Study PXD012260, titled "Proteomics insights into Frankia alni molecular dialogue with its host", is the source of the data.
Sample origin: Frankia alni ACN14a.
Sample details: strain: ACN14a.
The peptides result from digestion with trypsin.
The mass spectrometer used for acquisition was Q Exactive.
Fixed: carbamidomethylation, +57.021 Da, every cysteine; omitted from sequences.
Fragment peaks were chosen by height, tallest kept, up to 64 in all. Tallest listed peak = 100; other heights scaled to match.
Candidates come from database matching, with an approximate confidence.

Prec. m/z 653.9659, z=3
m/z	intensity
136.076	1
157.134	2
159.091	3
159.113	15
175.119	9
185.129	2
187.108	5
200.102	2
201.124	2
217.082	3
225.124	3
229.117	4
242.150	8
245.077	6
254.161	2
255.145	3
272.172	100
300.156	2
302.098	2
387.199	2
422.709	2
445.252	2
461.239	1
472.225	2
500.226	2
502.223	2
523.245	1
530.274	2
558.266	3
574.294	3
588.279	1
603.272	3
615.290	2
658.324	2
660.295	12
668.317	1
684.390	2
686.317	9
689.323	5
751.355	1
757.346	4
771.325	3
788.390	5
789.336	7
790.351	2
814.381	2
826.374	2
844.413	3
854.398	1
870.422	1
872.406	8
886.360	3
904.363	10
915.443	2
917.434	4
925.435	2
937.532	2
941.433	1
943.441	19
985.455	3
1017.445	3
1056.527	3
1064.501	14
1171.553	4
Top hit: SVAYHGAWALDEGTDDPR (0.99)
Modifications: none
Chemical formula: C85H122N24O30
Explained intensity: 76%
Bonds covered: 13 of 17
Protein: Acyl-CoA dehydrogenase (FRAAL0379, Q0RTP3)
Marked peaks:
136.076,Imm-Y
157.134,internal AL-CO
159.091,Imm-W
159.113,a2
175.119,y1
185.129,internal AL
187.108,b2
201.124,internal LD-CO
217.082,internal TD
229.117,internal LD
245.077,internal DE
254.161,y2-H2O
255.145,y2-NH3
272.172,y2
300.156,internal ALD
302.098,internal DEG
387.199,y3
472.225,b9^2
500.226,y9-H2O^2
502.223,y4
530.274,a5
558.266,b5
603.272,y5
615.290,b6
660.295,y6
668.317,b7-H2O
771.325,y7-H2O
789.336,y7
844.413,a8
854.398,b8-H2O
872.406,b8
886.360,y8-H2O
904.363,y8
915.443,a9
925.435,b9-H2O
943.441,b9
1017.445,y9
1056.527,b10
1171.553,b11
Probable second peptide in the scan: LQFEVDEAQAR (2+), giving b2 242.150, y4 445.252, y5 574.294, y6 689.323, y7 788.390, y8 917.434, y9 1064.501